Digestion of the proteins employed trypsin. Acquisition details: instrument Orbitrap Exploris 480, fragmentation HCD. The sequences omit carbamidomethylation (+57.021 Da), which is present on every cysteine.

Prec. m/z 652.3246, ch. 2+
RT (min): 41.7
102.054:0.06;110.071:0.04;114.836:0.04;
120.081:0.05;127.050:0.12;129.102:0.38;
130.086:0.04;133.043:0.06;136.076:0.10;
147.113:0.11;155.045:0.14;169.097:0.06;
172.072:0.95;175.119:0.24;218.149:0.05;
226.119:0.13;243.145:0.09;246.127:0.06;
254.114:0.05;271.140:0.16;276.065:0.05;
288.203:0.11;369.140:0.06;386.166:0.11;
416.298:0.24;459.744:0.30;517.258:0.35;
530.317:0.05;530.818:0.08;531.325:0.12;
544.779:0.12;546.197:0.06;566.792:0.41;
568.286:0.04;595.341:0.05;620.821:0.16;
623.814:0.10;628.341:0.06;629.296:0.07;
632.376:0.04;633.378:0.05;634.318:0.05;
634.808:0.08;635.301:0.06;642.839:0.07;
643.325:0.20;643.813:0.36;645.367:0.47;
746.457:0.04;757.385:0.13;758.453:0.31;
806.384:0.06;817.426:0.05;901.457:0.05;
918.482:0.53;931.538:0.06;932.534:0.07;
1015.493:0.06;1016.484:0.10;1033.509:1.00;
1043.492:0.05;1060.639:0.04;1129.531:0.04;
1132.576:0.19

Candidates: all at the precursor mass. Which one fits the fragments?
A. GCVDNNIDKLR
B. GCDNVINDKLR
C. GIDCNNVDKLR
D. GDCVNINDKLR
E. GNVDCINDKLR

Choice E (GNVDCINDKLR). Matched b and y ion counts: 8 for A, 9 for B, 6 for C, 9 for D and 18 for E.

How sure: very high
Peaks accounted for: immonium C(cam) 133.043; b2-NH3+ 155.045; b2+ 172.072; y1+ 175.119; a3+ 243.145; b3-NH3+ 254.114; b3+ 271.140; internal DC 276.065; y2+ 288.203; b4-NH3+ 369.140; b4+ 386.166; y3+ 416.298; y7++ 459.744; y8++ 517.258; y4+ 531.325; b5+ 546.197; y9++ 566.792; y10++ 623.814; y5-NH3+ 628.341; p-H2O++ 643.325; p-NH3++ 643.813; y5+ 645.367; y6+ 758.453; y7-NH3+ 901.457; y7+ 918.482; y8-H2O+ 1015.493; y8-NH3+ 1016.484; y8+ 1033.509; b10+ 1129.531; y9+ 1132.576